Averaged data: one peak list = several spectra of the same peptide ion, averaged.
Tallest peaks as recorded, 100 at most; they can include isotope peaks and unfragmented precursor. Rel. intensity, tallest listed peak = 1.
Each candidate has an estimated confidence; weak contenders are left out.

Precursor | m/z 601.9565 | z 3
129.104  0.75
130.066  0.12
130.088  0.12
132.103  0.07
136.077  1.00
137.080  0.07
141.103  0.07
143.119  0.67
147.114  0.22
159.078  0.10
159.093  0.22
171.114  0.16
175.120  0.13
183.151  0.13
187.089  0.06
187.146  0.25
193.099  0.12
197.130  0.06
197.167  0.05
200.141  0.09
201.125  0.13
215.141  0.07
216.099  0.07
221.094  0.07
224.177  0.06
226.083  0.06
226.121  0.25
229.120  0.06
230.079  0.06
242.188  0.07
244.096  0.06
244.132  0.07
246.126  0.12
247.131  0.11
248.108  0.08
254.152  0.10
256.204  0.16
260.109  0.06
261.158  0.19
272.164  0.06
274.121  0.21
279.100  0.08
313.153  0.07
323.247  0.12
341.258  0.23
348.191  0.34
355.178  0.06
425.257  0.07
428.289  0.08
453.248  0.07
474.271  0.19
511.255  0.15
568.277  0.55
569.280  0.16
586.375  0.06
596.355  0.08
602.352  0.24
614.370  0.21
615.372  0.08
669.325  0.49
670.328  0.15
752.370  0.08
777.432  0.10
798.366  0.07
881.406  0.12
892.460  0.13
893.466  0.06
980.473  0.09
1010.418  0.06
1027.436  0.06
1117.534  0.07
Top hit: KLVSWYDNETGYSNK
Confidence: secure
Modified residues: none | Theoretical neutral mass: 1802.8475 Da | Matched intensity: 64% | Protein: Glyceraldehyde-3-phosphate dehydrogenase A (gapA, P0A9B2) | Protein positions: 307-321 | Species: Escherichia coli | Order not shown by the fragments: K1-L2
Assignments:
immonium Y	136.08
y(1)-H2O	129.10
y(5)	568.28
y(6)	669.33
y(3)	348.19
b(3)	341.26
immonium W	159.09
y(1)	147.11
b(5)	614.37
SW internal	274.12
y(2)	261.16
y(5) M+1	569.28
y(4)	511.26
y(6) M+1	670.33
b(7)	892.46
b(3)-H2O	323.25
SW-CO internal	246.13
y(1)-NH3	130.09
GY-CO internal	193.10
TG internal	159.08
b(6)	777.43
b(5) M+1	615.37
YD internal	279.10
b(4)	428.29
b(5)-H2O	596.36
NE-CO internal	216.10
y(2)-NH3	244.13
b(2)	242.19
b(9)-H2O	1117.53
y(7)	798.37
GY internal	221.09
immonium Y M+1	137.08
b(7) M+1	893.47
y(9)	1027.44
NE internal	244.10
a(5)	586.38
y(9)-NH3	1010.42
NE-H2O internal	226.08
b(2)-H2O	224.18
DN internal	230.08

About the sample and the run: The sample is from Escherichia coli. Acquired with HCD fragmentation.